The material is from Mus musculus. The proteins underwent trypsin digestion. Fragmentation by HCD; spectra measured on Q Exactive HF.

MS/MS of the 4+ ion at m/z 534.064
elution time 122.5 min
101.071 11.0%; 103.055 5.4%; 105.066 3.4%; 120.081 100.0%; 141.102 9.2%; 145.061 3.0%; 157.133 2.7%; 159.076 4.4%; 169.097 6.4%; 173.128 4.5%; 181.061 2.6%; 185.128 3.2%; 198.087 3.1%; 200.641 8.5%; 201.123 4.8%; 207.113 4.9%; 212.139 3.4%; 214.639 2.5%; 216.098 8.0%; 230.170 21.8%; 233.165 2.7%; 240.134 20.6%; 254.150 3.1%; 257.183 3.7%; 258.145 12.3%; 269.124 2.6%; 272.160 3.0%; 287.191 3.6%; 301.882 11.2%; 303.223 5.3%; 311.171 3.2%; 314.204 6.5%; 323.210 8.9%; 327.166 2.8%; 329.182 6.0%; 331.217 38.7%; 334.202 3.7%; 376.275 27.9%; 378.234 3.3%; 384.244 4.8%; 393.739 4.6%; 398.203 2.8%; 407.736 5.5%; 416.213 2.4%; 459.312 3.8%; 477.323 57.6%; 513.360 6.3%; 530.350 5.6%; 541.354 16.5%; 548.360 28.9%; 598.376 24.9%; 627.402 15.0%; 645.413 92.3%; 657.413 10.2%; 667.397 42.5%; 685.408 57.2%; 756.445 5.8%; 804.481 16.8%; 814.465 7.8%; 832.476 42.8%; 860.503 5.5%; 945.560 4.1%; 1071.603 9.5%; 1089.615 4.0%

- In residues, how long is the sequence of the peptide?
  Residue count: 17.

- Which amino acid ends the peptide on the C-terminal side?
  Lysine (K)

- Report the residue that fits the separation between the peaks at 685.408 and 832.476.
  The difference is 147.068, which corresponds to phenylalanine (F), residue mass 147.068.

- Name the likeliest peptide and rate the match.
  1. (tmt)-TPIGSFLGSLASQPATK(tmt) | confident, 99%

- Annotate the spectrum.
  101.071  Q immonium
120.081  F immonium
141.102  int PA-CO
145.061  int GS
157.133  int LA-CO
159.076  int AS
169.097  int PA
173.128  int SL-CO
185.128  int LA
198.087  int SQ-H2O
201.123  int SL
216.098  int SQ
230.170  tag ion
240.134  int IGS-H2O
254.150  int SLA-H2O
258.145  int IGS
272.160  int SLA
303.223  a1
314.204  y4-H2O^2
323.210  y4^2
329.182  int GSLA
331.217  b1
376.275  y1
378.234  y5-H2O^2
398.203  int QPAT
459.312  y2-H2O
477.323  y2
513.360  a3
530.350  y3-H2O
541.354  b3
548.360  y3
598.376  b4
627.402  y4-H2O
645.413  y4
657.413  a5
667.397  b5-H2O
685.408  b5
756.445  y5-NH3
804.481  a6
814.465  b6-H2O
832.476  b6
860.503  y6
945.560  b7
1071.603  b9-H2O
1089.615  b9

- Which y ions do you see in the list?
  y1, y2, y3, y4 and y6.